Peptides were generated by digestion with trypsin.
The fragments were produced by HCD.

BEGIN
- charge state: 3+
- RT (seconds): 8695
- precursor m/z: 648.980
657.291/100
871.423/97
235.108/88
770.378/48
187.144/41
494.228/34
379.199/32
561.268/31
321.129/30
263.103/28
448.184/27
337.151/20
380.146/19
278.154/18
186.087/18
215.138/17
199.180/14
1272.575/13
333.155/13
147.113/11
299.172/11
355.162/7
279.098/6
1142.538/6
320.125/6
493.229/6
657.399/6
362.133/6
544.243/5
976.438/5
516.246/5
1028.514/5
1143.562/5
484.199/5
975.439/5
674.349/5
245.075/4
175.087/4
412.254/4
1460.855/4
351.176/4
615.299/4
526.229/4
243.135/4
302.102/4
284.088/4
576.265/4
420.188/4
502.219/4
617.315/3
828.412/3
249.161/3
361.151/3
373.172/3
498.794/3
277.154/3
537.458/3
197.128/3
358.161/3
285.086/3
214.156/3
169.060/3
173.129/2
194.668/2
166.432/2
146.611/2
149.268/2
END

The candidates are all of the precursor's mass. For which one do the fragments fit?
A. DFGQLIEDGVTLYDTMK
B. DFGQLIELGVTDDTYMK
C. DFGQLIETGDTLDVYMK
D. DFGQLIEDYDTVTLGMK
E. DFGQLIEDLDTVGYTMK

Answer: A

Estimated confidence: very high
Assignments:
147.11,y1
186.09,internal GQ
187.14,internal TL-CO
197.13,internal TL-H2O
215.14,internal TL
235.11,a2
243.14,internal IE
245.08,internal ED
249.16,internal LY-CO
263.10,b2
277.15,internal LY
278.15,y2
279.10,internal YD
299.17,internal GQL
320.13,b3
333.16,internal FGQ
358.16,internal IED
362.13,internal YDT-H2O
373.17,internal DGVT
379.20,y3
380.15,internal YDT
412.25,internal GQLI
420.19,a4
448.18,b4
493.23,internal TLYD
494.23,y4
544.24,b5-NH3
561.27,b5
657.29,y5
674.35,b6
770.38,y6
871.42,y7
975.44,b9
976.44,b9+i
1142.54,y10